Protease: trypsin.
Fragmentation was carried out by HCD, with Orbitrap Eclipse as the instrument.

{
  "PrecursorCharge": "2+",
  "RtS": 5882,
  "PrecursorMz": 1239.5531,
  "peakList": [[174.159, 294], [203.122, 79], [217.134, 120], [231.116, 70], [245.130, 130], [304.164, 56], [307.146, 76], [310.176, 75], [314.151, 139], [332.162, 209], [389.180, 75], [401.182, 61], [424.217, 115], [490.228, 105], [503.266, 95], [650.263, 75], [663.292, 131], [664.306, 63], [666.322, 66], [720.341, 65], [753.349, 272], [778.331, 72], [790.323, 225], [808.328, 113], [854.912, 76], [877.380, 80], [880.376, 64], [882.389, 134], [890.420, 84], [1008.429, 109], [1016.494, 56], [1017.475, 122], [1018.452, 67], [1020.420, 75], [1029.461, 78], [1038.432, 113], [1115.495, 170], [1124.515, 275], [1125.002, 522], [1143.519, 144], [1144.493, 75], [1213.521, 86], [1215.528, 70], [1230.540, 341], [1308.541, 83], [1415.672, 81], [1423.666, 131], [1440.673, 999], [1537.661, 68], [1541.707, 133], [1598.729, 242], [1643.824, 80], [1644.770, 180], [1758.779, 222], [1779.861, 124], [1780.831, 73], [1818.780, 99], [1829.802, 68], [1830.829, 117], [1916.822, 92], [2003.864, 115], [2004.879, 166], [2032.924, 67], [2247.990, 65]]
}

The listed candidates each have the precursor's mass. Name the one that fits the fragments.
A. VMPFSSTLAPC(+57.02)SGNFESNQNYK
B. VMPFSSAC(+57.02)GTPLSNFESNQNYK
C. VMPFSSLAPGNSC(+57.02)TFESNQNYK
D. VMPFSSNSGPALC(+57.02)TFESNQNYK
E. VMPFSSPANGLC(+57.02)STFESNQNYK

Candidate B.

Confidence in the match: 0.99
Fragment annotation:
  1440.673 y12
  1230.540 y10
  1124.515 y20^2+
  753.349 y6
  1598.729 y14
  1758.779 y15
  332.162 PFS internal
  1115.495 y20-H2O^2+
  2004.879 y18 13C
  1143.519 y9
  314.151 PFS-H2O internal
  882.389 y7
  1541.707 y13
  1423.666 y12-NH3
  245.130 PF internal
  217.134 PF-CO internal
  2003.864 y18
  424.217 y3
  1038.432 b10
  490.228 PFSSA internal
  1916.822 y17
  1213.521 y10-NH3
  203.122 a2
  1029.461 y8
  310.176 y2
  1020.420 b10-H2O
  650.263 PFSSAC(+57.02) internal
  231.116 b2
  1829.802 y16
  666.322 y5
  2247.990 y20
  720.341 b7
  880.376 b8